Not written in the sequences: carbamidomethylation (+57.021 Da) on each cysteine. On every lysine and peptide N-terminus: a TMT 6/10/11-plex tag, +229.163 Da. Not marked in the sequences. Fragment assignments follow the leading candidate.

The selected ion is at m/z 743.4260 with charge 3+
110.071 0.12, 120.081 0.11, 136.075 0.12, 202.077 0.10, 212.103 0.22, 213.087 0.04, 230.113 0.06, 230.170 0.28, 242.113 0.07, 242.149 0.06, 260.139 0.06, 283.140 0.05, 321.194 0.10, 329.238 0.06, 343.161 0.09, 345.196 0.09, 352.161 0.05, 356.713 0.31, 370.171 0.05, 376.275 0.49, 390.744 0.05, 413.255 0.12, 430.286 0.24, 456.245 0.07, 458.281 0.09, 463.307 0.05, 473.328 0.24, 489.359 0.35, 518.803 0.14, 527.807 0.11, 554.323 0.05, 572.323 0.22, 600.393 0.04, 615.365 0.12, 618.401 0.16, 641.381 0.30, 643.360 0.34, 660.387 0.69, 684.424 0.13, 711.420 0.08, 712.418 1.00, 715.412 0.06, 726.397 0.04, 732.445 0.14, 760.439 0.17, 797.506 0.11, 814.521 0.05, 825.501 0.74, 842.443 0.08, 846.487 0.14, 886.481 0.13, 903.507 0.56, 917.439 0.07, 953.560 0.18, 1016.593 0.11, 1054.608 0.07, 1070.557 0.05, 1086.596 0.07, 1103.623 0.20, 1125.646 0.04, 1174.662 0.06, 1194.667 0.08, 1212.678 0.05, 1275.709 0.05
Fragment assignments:
376.28,y1
489.36,y2
618.40,y3
732.45,y4
846.49,y5
903.51,y6
1016.59,y7
1103.62,y8
1174.66,y9
1275.71,y10
329.24,b1
430.29,b2
641.38,b4
712.42,b5
825.50,b6
953.56,b7
1054.61,b8
1125.65,b9
1212.68,b10
600.39,y3-H2O
715.41,y4-NH3
886.48,y6-NH3
1086.60,y8-NH3
1194.67,b10-H2O
684.42,a5
797.51,a6
212.10,internal-PN
230.11,internal-QT
242.15,internal-IQ
283.14,internal-PNA
230.17,cleaved tag
Hits: {"VTPNAIQTASLGNNELK": "99%"}
Elemental formula: C91[13C]8H168N24[15N]2O31 | Calculated monoisotopic mass: 2227.2578 Da | Precursor mass error: -0.7 ppm | Bond coverage: 15 of 16 | Neutral mass: 2227.256 Da

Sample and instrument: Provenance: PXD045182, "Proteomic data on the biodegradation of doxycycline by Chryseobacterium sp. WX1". The sample was obtained from Chryseobacterium sp. P567. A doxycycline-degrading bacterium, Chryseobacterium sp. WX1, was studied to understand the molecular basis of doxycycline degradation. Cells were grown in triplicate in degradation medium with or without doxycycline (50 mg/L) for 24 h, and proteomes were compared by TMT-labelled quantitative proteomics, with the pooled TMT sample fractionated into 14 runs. Enzyme used for proteolysis: trypsin. Instrument and fragmentation method: Orbitrap Exploris 480, HCD.